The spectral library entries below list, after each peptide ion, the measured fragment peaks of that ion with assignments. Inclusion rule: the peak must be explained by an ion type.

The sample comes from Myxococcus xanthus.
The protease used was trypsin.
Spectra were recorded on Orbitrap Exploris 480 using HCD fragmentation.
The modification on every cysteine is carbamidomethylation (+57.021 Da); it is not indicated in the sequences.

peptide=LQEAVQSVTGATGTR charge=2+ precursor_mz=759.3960
258.110 82 int QE
282.146 28 int EAV-H2O
300.155 84 int EAV
329.146 140 int QEA
333.188 68 y3
354.168 27 b3-NH3
371.193 283 b3
425.201 57 b4-NH3
428.216 102 int QEAV
434.237 93 y4
442.230 281 b4
505.273 42 y5
513.304 73 a5
523.289 34 b5-H2O
541.299 148 b5
562.295 225 y6
663.342 462 y7
693.856 41 y14-H2O²⁺
750.394 21 prec-H2O²⁺
750.892 33 prec-NH3²⁺
762.411 240 y8
831.439 20 y9-H2O
849.443 659 y9
855.461 17 b8
959.492 72 y10-H2O
960.476 111 y10-NH3
977.502 999 y10
1076.570 463 y11
1147.607 360 y12
1276.650 634 y13
Probability correct: 0.99

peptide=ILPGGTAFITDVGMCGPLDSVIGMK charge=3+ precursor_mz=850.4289
313.152 117 int PGGT
335.175 273 y3
448.262 268 y4
480.267 318 y9²⁺
531.258 241 int PGGTAF
547.319 101 y5
588.797 208 y11²⁺
634.357 206 y6
749.389 184 y7
757.420 225 b8
870.499 143 b9
959.525 540 y9
971.548 351 b10
1016.533 999 y10
1176.581 525 y11
1364.638 427 y13
Probability correct: 0.99

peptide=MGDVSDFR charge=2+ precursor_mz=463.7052
304.096 344 b3
305.161 50 y2-NH3
322.187 764 y2
437.215 55 y3
524.245 331 y4
623.315 356 y5
738.341 283 y6
777.355 40 y7-H2O
795.362 999 y7
Probability correct: 0.99